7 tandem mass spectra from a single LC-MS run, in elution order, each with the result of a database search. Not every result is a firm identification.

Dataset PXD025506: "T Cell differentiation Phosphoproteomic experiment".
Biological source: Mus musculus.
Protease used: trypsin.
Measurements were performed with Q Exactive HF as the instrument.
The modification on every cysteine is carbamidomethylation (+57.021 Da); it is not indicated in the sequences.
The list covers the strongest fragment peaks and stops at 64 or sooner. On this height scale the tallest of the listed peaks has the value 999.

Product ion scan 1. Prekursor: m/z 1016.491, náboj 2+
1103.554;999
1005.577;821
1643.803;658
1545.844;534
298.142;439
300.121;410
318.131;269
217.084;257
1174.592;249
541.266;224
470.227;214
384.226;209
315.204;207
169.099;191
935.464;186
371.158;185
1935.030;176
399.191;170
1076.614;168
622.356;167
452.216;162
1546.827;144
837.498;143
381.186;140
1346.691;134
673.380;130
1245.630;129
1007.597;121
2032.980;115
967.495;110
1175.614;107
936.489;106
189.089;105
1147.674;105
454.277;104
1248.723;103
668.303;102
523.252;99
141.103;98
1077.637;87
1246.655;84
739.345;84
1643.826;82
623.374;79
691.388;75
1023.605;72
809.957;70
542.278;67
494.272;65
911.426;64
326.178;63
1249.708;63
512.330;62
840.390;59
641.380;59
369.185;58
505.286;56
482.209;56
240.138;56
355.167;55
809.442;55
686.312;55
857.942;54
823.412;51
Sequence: SETAPAETAAPAPVEKS(+79.97)PAK
Match probability: 0.99
PTMs: phosphorylation on S17
Molecular formula: C84H139N22O34P
Calculated mass: 2030.9562 Da
Bond coverage: 11 of 19
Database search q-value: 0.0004
Order not fixed by the main ion series: S1-E2, P5-E7, P11-A12, P13-V14, E15-K16, P18-K20
Marked peaks:
1103.554;999 y10
1005.577;821 y10-H3PO4
1643.803;658 y16
1545.844;534 y16-H3PO4
298.142;439 internal-PAE
300.121;410 b3-H2O
318.131;269 b3
217.084;257 b2
1174.592;249 y11
541.266;224 internal-PAETAA
470.227;214 internal-PAETA
384.226;209 y4-H3PO4
315.204;207 y3
169.099;191 internal-AP
935.464;186 y8
371.158;185 b4-H2O
1935.030;176 unknown
399.191;170 internal-ETAP
1076.614;168 y11-H3PO4
622.356;167 internal-PAPVEK
452.216;162 unknown
1546.827;144 unknown
837.498;143 y8-H3PO4
381.186;140 unknown
1346.691;134 y13
673.380;130 unknown
1245.630;129 y12
1007.597;121 unknown
2032.980;115 unknown
967.495;110 precursor-H3PO4++
1175.614;107 unknown
936.489;106 unknown
189.089;105 a2
1147.674;105 unknown
454.277;104 unknown
1248.723;103 unknown
668.303;102 b7-H2O
523.252;99 unknown
141.103;98 internal-AP-CO
1077.637;87 unknown
1246.655;84 unknown
739.345;84 y6
1643.826;82 unknown
623.374;79 unknown
691.388;75 unknown
1023.605;72 unknown
809.957;70 unknown
542.278;67 unknown
494.272;65 unknown
911.426;64 b10-H2O
326.178;63 unknown
1249.708;63 unknown
512.330;62 y5-H3PO4
840.390;59 b9-H2O
641.380;59 unknown
369.185;58 unknown
505.286;56 unknown
482.209;56 y4
240.138;56 unknown
355.167;55 unknown
809.442;55 unknown
686.312;55 b7
857.942;54 y17++
823.412;51 unknown

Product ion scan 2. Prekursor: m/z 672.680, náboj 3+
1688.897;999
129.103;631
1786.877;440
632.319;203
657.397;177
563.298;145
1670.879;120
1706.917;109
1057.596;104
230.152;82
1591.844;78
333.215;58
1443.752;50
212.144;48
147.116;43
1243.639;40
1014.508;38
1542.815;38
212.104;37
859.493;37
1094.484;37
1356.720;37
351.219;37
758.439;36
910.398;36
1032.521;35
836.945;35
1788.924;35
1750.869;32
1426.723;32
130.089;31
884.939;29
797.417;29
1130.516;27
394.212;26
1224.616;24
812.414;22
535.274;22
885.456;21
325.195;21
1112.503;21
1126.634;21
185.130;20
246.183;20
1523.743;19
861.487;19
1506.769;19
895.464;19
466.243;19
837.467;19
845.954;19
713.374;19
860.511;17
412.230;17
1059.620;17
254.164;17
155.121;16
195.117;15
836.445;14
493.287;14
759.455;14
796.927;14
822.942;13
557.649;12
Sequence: TKPPRPDS(+79.97)PTTTPNISVK
Match probability: 0.75
Also possible: T(+79.97)KPPRPDSPTTTPNISVK (0.15)
Source protein: ETS-related transcription factor Elf-1 (Elf1, Q60775)
Marked peaks (best match):
1688.897;999 y16-H3PO4
129.103;631 y1-H2O
1786.877;440 y16
632.319;203 unknown
657.397;177 y6
563.298;145 internal-PPRPD
1670.879;120 unknown
1706.917;109 unknown
1057.596;104 y10
230.152;82 b2
1591.844;78 y15-H3PO4
333.215;58 y3
1443.752;50 unknown
212.144;48 unknown
147.116;43 y1
1243.639;40 unknown
1014.508;38 unknown
1542.815;38 unknown
212.104;37 internal-PN
859.493;37 y8
1094.484;37 unknown
1356.720;37 unknown
351.219;37 unknown
758.439;36 y7
910.398;36 unknown
1032.521;35 unknown
836.945;35 b16-H3PO4++
1788.924;35 unknown
1750.869;32 unknown
1426.723;32 unknown
130.089;31 y1-NH3
884.939;29 y16-H2O++
797.417;29 unknown
1130.516;27 unknown
394.212;26 unknown
1224.616;24 unknown
812.414;22 unknown
535.274;22 unknown
885.456;21 unknown
325.195;21 unknown
1112.503;21 unknown
1126.634;21 unknown
185.130;20 unknown
246.183;20 y2
1523.743;19 unknown
861.487;19 unknown
1506.769;19 unknown
895.464;19 unknown
466.243;19 internal-PRPD
837.467;19 unknown
845.954;19 unknown
713.374;19 unknown
860.511;17 unknown
412.230;17 unknown
1059.620;17 unknown
254.164;17 internal-PR
155.121;16 unknown
195.117;15 unknown
836.445;14 unknown
493.287;14 unknown
759.455;14 unknown
796.927;14 unknown
822.942;13 unknown
557.649;12 unknown

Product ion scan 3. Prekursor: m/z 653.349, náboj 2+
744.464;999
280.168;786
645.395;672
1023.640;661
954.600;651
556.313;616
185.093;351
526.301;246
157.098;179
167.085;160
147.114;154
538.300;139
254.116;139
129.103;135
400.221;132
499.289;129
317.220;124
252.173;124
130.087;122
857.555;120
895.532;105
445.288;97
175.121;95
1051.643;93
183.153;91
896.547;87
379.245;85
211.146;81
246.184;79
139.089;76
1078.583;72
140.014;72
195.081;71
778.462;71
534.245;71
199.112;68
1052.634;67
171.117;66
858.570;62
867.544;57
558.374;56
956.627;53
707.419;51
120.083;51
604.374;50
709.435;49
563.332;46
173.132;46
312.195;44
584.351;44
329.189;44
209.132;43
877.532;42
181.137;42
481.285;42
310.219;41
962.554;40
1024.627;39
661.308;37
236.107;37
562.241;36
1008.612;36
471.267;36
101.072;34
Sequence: SPS(+79.97)PLVSLQAVK
Match probability: 0.90
Also possible: S(+79.97)PSPLVSLQAVK (0.05)
PTMs: phosphorylation on S3
Molecular formula: C55H97N14O20P
Calculated mass: 1304.6741 Da
Bond coverage: 10 of 11
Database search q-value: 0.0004
Order not fixed by the main ion series: S1-P2
Marked peaks (best match):
744.464;999 y7
280.168;786 unknown
645.395;672 y6
1023.640;661 y10-H3PO4
954.600;651 y9
556.313;616 unknown
185.093;351 b2
526.301;246 unknown
157.098;179 a2
167.085;160 b2-H2O
147.114;154 y1
538.300;139 unknown
254.116;139 b3-H3PO4
129.103;135 y1-H2O
400.221;132 internal-SLQA
499.289;129 unknown
317.220;124 y3
252.173;124 unknown
130.087;122 y1-NH3
857.555;120 y8
895.532;105 unknown
445.288;97 y4
175.121;95 unknown
1051.643;93 unknown
183.153;91 unknown
896.547;87 unknown
379.245;85 unknown
211.146;81 unknown
246.184;79 y2
139.089;76 unknown
1078.583;72 unknown
140.014;72 unknown
195.081;71 unknown
778.462;71 unknown
534.245;71 unknown
199.112;68 unknown
1052.634;67 unknown
171.117;66 unknown
858.570;62 unknown
867.544;57 unknown
558.374;56 y5
956.627;53 unknown
707.419;51 unknown
120.083;51 unknown
604.374;50 unknown
709.435;49 unknown
563.332;46 b6-H3PO4
173.132;46 unknown
312.195;44 unknown
584.351;44 unknown
329.189;44 unknown
209.132;43 unknown
877.532;42 unknown
181.137;42 unknown
481.285;42 unknown
310.219;41 unknown
962.554;40 b10-H3PO4
1024.627;39 unknown
661.308;37 b6
236.107;37 unknown
562.241;36 b5
1008.612;36 unknown
471.267;36 unknown
101.072;34 immonium Q

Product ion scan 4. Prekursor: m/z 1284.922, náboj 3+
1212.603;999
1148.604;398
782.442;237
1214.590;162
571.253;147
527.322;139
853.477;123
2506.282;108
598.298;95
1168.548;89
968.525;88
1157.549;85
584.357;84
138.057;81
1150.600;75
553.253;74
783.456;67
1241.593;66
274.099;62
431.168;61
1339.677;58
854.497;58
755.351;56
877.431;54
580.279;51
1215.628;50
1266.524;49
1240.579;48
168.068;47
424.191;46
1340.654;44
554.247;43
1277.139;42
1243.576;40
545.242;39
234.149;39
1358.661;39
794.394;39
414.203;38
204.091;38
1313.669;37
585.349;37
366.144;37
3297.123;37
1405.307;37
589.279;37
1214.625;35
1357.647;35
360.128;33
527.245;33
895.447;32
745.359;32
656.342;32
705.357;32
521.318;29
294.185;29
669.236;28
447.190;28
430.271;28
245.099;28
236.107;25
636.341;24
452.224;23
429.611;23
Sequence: TS(+79.97)PSSFPSPSTQPPGPSWTATFDTVPM(+15.99)DAPTGPPVSK
Match probability: 0.30
Also possible: TSPS(+79.97)SFPSPSTQPPGPSWTATFDTVPM(+15.99)DAPTGPPVSK (0.10); TSPSS(+79.97)FPSPSTQPPGPSWTATFDTVPM(+15.99)DAPTGPPVSK (0.10)
Marked peaks (best match):
1212.603;999 y12
1148.604;398 y12-CH4SO
782.442;237 y8
1214.590;162 unknown
571.253;147 unknown
527.322;139 y5
853.477;123 y9
2506.282;108 unknown
598.298;95 y12-NH3++
1168.548;89 unknown
968.525;88 y10
1157.549;85 unknown
584.357;84 y6
138.057;81 unknown
1150.600;75 unknown
553.253;74 unknown
783.456;67 unknown
1241.593;66 unknown
274.099;62 unknown
431.168;61 unknown
1339.677;58 unknown
854.497;58 unknown
755.351;56 unknown
877.431;54 unknown
580.279;51 unknown
1215.628;50 unknown
1266.524;49 b12-H2O
1240.579;48 unknown
168.068;47 unknown
424.191;46 unknown
1340.654;44 y26-NH3++
554.247;43 unknown
1277.139;42 unknown
1243.576;40 unknown
545.242;39 unknown
234.149;39 y2
1358.661;39 unknown
794.394;39 unknown
414.203;38 internal-PSTQ
204.091;38 unknown
1313.669;37 unknown
585.349;37 unknown
366.144;37 unknown
3297.123;37 unknown
1405.307;37 unknown
589.279;37 unknown
1214.625;35 unknown
1357.647;35 unknown
360.128;33 internal-PM(+15.99)D
527.245;33 unknown
895.447;32 unknown
745.359;32 unknown
656.342;32 y13++
705.357;32 unknown
521.318;29 unknown
294.185;29 internal-PPV
669.236;28 b6-H2O
447.190;28 unknown
430.271;28 y4
245.099;28 unknown
236.107;25 unknown
636.341;24 unknown
452.224;23 unknown
429.611;23 unknown

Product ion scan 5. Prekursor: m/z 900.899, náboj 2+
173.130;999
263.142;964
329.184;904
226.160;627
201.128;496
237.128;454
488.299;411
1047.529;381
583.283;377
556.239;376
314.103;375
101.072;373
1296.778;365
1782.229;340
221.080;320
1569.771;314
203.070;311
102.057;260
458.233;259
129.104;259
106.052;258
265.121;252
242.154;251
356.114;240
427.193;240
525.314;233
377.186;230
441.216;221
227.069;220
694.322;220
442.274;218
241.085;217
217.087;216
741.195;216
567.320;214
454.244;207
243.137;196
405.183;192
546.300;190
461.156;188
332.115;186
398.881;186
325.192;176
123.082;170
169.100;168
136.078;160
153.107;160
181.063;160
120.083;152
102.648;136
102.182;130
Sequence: TVQLTDLGVS(+79.97)DLEEDS
Match probability: 0.80
Also possible: TVQLT(+79.97)DLGVSDLEEDS (0.05)
Source protein: ATP-dependent RNA helicase DDX55 (Ddx55, Q6ZPL9)
Marked peaks (best match):
173.130;999 a2
263.142;964 unknown
329.184;904 b3
226.160;627 unknown
201.128;496 unknown
237.128;454 unknown
488.299;411 unknown
1047.529;381 unknown
583.283;377 unknown
556.239;376 unknown
314.103;375 unknown
101.072;373 immonium Q
1296.778;365 unknown
1782.229;340 unknown
221.080;320 y2
1569.771;314 unknown
203.070;311 y2-H2O
102.057;260 unknown
458.233;259 unknown
129.104;259 unknown
106.052;258 y1
265.121;252 unknown
242.154;251 unknown
356.114;240 unknown
427.193;240 unknown
525.314;233 unknown
377.186;230 unknown
441.216;221 unknown
227.069;220 unknown
694.322;220 unknown
442.274;218 b4
241.085;217 unknown
217.087;216 unknown
741.195;216 unknown
567.320;214 unknown
454.244;207 unknown
243.137;196 unknown
405.183;192 unknown
546.300;190 unknown
461.156;188 y4-H2O
332.115;186 y3-H2O
398.881;186 unknown
325.192;176 unknown
123.082;170 unknown
169.100;168 unknown
136.078;160 unknown
153.107;160 unknown
181.063;160 unknown
120.083;152 unknown
102.648;136 unknown
102.182;130 unknown

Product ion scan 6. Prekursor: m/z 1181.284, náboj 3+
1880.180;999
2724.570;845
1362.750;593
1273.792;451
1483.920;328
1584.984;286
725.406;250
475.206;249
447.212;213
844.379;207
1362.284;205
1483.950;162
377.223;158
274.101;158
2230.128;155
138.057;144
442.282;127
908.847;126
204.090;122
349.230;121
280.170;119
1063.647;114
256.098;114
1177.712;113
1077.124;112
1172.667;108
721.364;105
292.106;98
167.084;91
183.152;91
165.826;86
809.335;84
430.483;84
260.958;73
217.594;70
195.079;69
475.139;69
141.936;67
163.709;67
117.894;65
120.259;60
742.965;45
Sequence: DSAAPS(+79.97)PIPASDSLSADPVVTPLPLPLKPGEPGLR
Match probability: 0.55
Marked peaks:
1880.180;999 y18
2724.570;845 unknown
1362.750;593 unknown
1273.792;451 y12
1483.920;328 y14
1584.984;286 y15
725.406;250 y7
475.206;249 unknown
447.212;213 unknown
844.379;207 unknown
1362.284;205 y27++
1483.950;162 unknown
377.223;158 unknown
274.101;158 b3
2230.128;155 unknown
138.057;144 unknown
442.282;127 y4
908.847;126 unknown
204.090;122 unknown
349.230;121 unknown
280.170;119 unknown
1063.647;114 y10
256.098;114 b3-H2O
1177.712;113 unknown
1077.124;112 y21++
1172.667;108 unknown
721.364;105 b8-H3PO4
292.106;98 unknown
167.084;91 unknown
183.152;91 unknown
165.826;86 unknown
809.335;84 unknown
430.483;84 unknown
260.958;73 unknown
217.594;70 unknown
195.079;69 unknown
475.139;69 unknown
141.936;67 unknown
163.709;67 unknown
117.894;65 unknown
120.259;60 unknown
742.965;45 unknown

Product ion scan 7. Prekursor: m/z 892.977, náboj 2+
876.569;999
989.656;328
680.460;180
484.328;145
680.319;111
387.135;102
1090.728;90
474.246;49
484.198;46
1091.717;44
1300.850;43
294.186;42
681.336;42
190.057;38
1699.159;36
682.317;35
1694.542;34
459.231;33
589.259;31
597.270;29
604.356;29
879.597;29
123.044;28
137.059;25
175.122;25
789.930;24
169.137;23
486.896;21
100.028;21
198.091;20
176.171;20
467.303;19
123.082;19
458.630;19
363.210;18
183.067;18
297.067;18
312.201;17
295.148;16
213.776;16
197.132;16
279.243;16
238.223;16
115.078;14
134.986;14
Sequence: (+42.01)-M(+15.99)QS(+79.97)PLTIPVPVPVLR
Match probability: 0.90
PTMs: acetylation on the N-terminus, oxidation on M1 and phosphorylation on S3
Molecular formula: C78H134N19O24PS
Calculated mass: 1783.9307 Da
Bond coverage: 8 of 14
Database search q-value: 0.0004
Source protein: Gem-associated protein 7 (Gemin7, Q9CWY4)
Order not fixed by the main ion series: Q2-S3, P4-L5, P8-V9, P10-V11, P12-L14
Marked peaks:
876.569;999 y8
989.656;328 y9
680.460;180 y6
484.328;145 y4
680.319;111 unknown
387.135;102 b3-H3PO4
1090.728;90 y10
474.246;49 unknown
484.198;46 b4-H3PO4
1091.717;44 unknown
1300.850;43 y12
294.186;42 unknown
681.336;42 unknown
190.057;38 b1
1699.159;36 unknown
682.317;35 unknown
1694.542;34 unknown
459.231;33 unknown
589.259;31 unknown
597.270;29 b5-H3PO4
604.356;29 unknown
879.597;29 unknown
123.044;28 unknown
137.059;25 unknown
175.122;25 y1
789.930;24 y14-NH3++
169.137;23 internal-PV-CO
486.896;21 unknown
100.028;21 unknown
198.091;20 unknown
176.171;20 unknown
467.303;19 y4-NH3
123.082;19 unknown
458.630;19 unknown
363.210;18 unknown
183.067;18 unknown
297.067;18 unknown
312.201;17 unknown
295.148;16 unknown
213.776;16 unknown
197.132;16 internal-PV
279.243;16 unknown
238.223;16 unknown
115.078;14 unknown
134.986;14 unknown